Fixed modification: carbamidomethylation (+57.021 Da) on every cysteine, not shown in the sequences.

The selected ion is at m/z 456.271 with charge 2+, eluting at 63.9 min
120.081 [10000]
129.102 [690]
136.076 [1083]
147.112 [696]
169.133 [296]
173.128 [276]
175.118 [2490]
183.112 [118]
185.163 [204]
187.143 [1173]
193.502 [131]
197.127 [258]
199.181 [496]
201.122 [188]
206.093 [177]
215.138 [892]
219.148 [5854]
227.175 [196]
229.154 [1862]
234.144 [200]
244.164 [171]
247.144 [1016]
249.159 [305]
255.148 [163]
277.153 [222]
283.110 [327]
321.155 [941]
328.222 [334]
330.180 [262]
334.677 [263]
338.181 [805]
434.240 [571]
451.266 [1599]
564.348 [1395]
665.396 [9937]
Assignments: 175.118 y1 +R; 338.181 y2 +Y; 451.266 y3 +L; 564.348 y4 +L; 665.396 y5 +T; 247.144 b2 +FV; 321.155 y2-NH3; 434.240 y3-NH3; 330.180 b3-H2O; 219.148 a2; 173.128 int(VT-CO); 183.112 int(VT-H2O); 187.143 int(TL-CO); 197.127 int(TL-H2O); 199.181 int(LL-CO); 201.122 int(VT); 215.138 int(TL); 227.175 int(LL); 249.159 int(LY-CO); 277.153 int(LY); 328.222 int(TLL); 120.081 imm F; 136.076 imm Y
Candidate sequences:
* FVTLLYR 0.99
Mods: none
Formula: C45H70N10O10
Matched intensity: 89%
Measured neutral mass: 910.527 Da

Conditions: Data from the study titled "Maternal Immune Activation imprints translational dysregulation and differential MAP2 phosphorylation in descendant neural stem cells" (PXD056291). The biological material was derived from Mus musculus. The proteins were cleaved with trypsin. The measurements were made on Q Exactive.